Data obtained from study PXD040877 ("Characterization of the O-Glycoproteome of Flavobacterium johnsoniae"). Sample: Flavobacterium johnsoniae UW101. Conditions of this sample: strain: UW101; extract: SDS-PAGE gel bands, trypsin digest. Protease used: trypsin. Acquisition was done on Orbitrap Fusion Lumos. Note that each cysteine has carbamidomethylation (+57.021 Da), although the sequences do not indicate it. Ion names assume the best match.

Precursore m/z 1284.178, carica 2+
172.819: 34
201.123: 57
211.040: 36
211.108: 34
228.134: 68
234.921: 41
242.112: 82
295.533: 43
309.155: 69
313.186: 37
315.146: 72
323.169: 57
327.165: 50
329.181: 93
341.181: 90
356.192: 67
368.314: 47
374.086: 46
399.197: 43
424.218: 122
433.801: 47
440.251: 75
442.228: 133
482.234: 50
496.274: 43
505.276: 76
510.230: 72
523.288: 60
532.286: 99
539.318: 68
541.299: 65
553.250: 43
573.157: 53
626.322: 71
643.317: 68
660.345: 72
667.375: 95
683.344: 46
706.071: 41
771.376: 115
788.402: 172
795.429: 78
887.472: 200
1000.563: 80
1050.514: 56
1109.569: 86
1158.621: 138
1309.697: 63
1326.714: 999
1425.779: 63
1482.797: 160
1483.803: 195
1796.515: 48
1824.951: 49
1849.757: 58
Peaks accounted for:
| m/z | ion |
|---|---|
| 201.123 | y2-NH3 |
| 228.134 | internal VQ |
| 242.112 | b3-H2O |
| 315.146 | internal QW |
| 327.165 | internal PAGT |
| 329.181 | y3-NH3 |
| 341.181 | b4-H2O |
| 356.192 | internal VQQ |
| 399.197 | internal GQNV |
| 440.251 | internal PAGTI |
| 442.228 | b5-H2O |
| 532.286 | y4 |
| 539.318 | internal PAGTIV |
| 541.299 | b6-H2O |
| 643.317 | y5-NH3 |
| 660.345 | y5 |
| 771.376 | y6-NH3 |
| 788.402 | y6 |
| 887.472 | y7 |
| 1000.563 | y8 |
| 1158.621 | y10 |
| 1309.697 | y12-NH3 |
| 1326.714 | y12 |
| 1425.779 | y13 |
| 1482.797 | y14 |
| 1483.803 | y14 isotope |
Rank 1: TASVTVQGQNVGVPAGTIVQQWQAK
Confidence in the match: 0.90
PTMs: none
Elemental formula: C112H183N33O36
Bond coverage: 9 of 24
Species: Flavobacterium johnsoniae
Order not fixed by the main ion series: T1-V11, P14-A15, G16-T17, W22-K25